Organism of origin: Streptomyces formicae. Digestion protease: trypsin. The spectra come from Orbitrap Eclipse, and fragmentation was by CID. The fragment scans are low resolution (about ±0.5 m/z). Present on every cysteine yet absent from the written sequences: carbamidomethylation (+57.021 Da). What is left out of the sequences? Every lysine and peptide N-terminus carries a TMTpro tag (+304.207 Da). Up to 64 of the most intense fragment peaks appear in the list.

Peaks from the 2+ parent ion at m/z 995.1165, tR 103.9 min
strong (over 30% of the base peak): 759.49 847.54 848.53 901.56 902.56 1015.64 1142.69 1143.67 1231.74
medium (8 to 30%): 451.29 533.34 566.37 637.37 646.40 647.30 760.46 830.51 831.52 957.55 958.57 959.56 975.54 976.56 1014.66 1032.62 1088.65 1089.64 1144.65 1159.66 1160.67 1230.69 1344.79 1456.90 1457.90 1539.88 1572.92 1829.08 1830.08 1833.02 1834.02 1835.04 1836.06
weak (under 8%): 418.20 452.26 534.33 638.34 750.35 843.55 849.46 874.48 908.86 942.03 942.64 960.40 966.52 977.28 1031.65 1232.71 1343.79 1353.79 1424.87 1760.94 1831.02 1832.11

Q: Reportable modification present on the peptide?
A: None to report.

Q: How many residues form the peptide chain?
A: 13 amino acid residues.

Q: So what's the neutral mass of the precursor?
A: 1988.218 Da = 2 × (m/z − 1.00728).

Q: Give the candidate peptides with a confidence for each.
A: LDLIAALQPLADK (prob. 99%)

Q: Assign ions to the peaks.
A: 847.54 y5; 1142.69 b8; 901.56 b6; 759.49 b4; 1014.66 b7; 830.51 b5; 451.29 y1; 1230.69 y9; 958.57 y6-NH3; 533.34 b2; 646.40 b3; 1159.66 y8; 959.56 y6-NH3 isotope; 1088.65 y7; 975.54 y6; 566.37 y2; 1456.90 y11; 957.55 y6-H2O; 637.37 y3; 452.26 y1 isotope; 418.20 b1; 534.33 b2 isotope; 750.35 y4; 1343.79 y10; 638.34 y3 isotope

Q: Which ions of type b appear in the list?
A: b1, b2, b3, b4, b5, b6, b7 and b8.